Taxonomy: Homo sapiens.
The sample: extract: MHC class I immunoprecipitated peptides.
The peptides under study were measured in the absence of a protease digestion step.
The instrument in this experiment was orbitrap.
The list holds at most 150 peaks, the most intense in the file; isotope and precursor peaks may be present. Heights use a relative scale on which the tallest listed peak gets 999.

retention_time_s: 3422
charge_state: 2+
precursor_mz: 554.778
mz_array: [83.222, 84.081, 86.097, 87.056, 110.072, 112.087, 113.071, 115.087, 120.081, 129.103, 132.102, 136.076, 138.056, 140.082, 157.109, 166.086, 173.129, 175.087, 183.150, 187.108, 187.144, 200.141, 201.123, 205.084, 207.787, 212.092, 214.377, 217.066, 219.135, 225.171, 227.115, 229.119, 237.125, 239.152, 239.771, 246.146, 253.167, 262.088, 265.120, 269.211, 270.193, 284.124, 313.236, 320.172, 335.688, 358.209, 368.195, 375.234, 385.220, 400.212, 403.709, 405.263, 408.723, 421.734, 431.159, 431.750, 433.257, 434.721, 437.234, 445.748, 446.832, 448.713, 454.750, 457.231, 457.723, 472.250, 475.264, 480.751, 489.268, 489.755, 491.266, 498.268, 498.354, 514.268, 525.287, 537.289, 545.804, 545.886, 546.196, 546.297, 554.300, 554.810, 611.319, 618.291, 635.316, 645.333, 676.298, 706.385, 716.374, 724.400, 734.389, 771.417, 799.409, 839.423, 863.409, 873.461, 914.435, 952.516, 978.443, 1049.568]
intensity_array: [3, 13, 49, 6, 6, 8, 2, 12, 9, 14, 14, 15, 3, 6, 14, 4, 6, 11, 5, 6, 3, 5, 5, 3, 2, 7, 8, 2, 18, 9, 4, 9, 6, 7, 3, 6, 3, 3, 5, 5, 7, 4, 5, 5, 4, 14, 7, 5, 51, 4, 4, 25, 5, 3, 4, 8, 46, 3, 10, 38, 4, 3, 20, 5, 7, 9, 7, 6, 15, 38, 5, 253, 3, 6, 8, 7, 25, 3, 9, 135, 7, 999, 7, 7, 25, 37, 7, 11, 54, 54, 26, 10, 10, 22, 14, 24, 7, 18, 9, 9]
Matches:
* RYIPDAM[Oxidation]NL: confident
Elemental formula: C48H77N13O15S; Calculated monoisotopic mass: 1107.5383 Da; Backbone bonds with an ion: 6 of 8; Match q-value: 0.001; Protein's organism: Homo sapiens
Explained peaks: 86.097 (immonium L/I) | 87.056 (immonium N) | 112.087 (immonium R-17) | 132.102 (y1) | 136.076 (immonium Y) | 229.119 (y2-17) | 246.146 (y2) | 320.172 (b2) | 405.263 (a3) | 433.257 (b3) | 645.333 (b5) | 676.298 (y6) | 716.374 (b6) | 799.409 (b7-64) | 863.409 (b7)
Likely interfering peptide: RLDSYVRSL, 2+, precursor 554.81. Ions: 219.135 (y2) | 270.193 (b2) | 375.234 (y3) | 385.220 (b3) | 472.250 (b4) | 635.316 (b5) | 724.400 (y6) | 734.389 (b6) | 839.423 (y7) | 952.516 (y8)